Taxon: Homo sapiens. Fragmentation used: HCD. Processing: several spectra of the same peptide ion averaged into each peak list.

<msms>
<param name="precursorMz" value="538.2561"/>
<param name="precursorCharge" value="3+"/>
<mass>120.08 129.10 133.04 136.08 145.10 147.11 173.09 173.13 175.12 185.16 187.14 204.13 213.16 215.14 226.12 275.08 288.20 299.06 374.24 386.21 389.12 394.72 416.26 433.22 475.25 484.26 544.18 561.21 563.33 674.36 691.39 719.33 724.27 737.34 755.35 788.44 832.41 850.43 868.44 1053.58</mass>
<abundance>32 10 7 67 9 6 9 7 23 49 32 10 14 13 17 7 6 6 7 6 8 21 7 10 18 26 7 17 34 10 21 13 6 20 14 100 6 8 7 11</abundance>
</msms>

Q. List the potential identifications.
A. ATC[Carbamidomethyl]NNYTPQFQLR [0.99]

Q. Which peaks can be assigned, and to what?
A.
imm F: 120.08
imm C(cam): 133.04
imm Y: 136.08
a2: 145.10
b2: 173.09
y1: 175.12
int PQ: 226.12
int C[Carbamidomethyl]N: 275.08
y2: 288.20
y6-NH3^2: 386.21
int C[Carbamidomethyl]NN: 389.12
y6^2: 394.72
y3: 416.26
b5-NH3: 544.18
b5: 561.21
y4: 563.33
y5-NH3: 674.36
y5: 691.39
b6: 724.27
y6: 788.44

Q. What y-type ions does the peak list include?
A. y1, y2, y3, y4, y5 and y6.

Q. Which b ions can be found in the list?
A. b2, b5 and b6.